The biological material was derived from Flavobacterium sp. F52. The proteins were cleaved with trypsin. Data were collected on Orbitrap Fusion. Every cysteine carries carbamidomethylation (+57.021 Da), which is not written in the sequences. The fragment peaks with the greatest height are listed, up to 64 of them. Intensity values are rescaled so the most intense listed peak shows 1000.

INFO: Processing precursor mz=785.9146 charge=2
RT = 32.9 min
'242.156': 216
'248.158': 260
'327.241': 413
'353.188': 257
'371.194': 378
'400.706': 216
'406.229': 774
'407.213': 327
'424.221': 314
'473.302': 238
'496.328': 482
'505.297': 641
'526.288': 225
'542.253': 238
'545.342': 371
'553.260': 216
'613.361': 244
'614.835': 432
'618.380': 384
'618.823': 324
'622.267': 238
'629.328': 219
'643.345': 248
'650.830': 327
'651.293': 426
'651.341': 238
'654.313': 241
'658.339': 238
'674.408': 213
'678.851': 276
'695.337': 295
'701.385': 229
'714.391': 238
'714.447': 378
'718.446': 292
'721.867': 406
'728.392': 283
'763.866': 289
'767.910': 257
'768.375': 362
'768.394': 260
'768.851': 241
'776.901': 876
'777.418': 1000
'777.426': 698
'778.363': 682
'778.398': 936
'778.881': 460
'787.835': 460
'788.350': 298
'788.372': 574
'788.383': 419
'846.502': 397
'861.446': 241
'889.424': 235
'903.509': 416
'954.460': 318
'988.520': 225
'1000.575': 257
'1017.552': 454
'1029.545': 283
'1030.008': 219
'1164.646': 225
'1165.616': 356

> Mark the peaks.
y2 +TK at 248.158 | y4 +AS at 406.229 | y5 +V at 505.297 | y6 +L at 618.380 | y8 +EV at 846.502 | y9 +G at 903.509 | y10 +N at 1017.552 | y13++ +MFF at 721.867 | b3 +KMF at 407.213 | b10 at 1165.616 | b11++ +A at 618.823 | b5-NH3 at 651.293 | precursor-H2O++ at 776.901 | precursor-NH3++ at 777.418

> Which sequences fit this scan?
1. KMFFNGEVLVASTK (very strong, 99%)

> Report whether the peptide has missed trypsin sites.
1 found, after K1.

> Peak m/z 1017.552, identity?
Ion y10 is the peak at m/z 1017.552: the last 10 residues (NGEVLVASTK), charge 1+.